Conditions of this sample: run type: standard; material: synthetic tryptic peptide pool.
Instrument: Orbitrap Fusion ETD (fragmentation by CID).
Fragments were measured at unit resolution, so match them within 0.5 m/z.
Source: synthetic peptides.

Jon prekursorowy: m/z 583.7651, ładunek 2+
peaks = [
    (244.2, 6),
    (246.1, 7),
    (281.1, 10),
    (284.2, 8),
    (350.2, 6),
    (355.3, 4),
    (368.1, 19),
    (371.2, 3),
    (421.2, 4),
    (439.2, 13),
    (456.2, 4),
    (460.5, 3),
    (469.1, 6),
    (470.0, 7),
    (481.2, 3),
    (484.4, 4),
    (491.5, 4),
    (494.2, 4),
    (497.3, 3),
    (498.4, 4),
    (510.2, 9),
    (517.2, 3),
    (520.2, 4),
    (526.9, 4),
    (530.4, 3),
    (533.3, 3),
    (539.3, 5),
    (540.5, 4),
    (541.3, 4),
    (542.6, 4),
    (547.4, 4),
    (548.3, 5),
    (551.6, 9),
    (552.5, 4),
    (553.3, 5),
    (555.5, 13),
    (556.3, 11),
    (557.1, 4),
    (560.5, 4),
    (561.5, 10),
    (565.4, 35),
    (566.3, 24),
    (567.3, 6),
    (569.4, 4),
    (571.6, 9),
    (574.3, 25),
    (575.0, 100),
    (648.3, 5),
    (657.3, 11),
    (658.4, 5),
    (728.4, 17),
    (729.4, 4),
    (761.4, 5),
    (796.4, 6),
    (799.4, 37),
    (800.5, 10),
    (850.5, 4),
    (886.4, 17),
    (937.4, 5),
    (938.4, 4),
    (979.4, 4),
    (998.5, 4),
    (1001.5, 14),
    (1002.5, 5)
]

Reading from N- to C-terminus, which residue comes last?
Residue: methionine (M).

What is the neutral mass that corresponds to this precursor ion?
That works out to 1165.516 Da: (m/z − 1.00728) × 2.

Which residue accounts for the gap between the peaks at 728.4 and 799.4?
The observed gap, 71.0, agrees with the residue mass of alanine (A), 71.0.

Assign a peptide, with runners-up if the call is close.
TALHYAAASDM(ox) - 0.99

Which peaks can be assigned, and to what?
281.1,y2
350.2,y3-H2O
368.1,y3
421.2,y4-H2O
439.2,y4
510.2,y5
575.0,precursor-H2O 2+
657.3,b6
658.4,b6 isotope
728.4,b7
729.4,b7 isotope
799.4,b8
800.5,b8 isotope
886.4,b9
1001.5,b10
1002.5,b10 isotope

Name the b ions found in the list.
b6, b7, b8, b9 and b10.

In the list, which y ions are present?
y2, y3, y4 and y5.

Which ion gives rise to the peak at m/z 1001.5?
The ion at m/z 1001.5 is b10, corresponding to the first 10 residues (TALHYAAASD), charge 1+.